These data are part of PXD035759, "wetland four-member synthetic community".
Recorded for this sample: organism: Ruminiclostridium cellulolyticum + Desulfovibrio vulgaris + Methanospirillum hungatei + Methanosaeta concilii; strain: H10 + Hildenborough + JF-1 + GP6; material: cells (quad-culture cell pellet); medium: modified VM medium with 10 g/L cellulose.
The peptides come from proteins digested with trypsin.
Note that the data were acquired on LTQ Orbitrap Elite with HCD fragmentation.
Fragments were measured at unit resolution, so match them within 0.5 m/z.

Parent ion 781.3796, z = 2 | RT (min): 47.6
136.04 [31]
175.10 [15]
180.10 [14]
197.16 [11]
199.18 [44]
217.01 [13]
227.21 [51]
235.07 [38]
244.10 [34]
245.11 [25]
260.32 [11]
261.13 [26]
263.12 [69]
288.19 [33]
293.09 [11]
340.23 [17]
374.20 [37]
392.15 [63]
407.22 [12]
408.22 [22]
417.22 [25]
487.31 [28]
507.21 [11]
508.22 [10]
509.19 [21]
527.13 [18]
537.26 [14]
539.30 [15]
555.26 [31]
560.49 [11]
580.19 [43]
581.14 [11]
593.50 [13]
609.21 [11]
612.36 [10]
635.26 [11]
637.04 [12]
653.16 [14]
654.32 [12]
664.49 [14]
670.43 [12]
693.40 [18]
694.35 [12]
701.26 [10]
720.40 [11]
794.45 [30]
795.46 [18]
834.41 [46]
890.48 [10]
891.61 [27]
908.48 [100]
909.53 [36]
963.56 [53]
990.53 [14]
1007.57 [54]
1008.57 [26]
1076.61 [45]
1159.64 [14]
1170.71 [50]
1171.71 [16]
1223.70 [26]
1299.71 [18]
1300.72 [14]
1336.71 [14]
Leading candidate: FDEYVNTLYELR - firm
Calculated monoisotopic mass: 1560.7460 Da
Mass error: -0.9 ppm
Intensity explained: 53%
Bonds covered: 10 of 11
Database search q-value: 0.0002
Protein's organism: Ruminiclostridium cellulolyticum
Observed mass: 1560.745 Da
Annotated peaks:
mz,ion
908.48,y7
263.12,b2
392.15,b3
1007.57,y8
1170.71,y9
580.19,y4
235.07,a2
374.20,b3-H2O
909.53,y7 13C
288.19,y2
555.26,b4
136.04,imm Y
794.45,y6
1008.57,y8 13C
417.22,y3
795.46,y6 13C
1299.71,y10
693.40,y5
527.13,a4
1171.71,y9 13C
175.10,y1
537.26,b4-H2O
990.53,y8-NH3
1300.72,y10 13C
654.32,b5
581.14,y4 13C
890.48,y7-H2O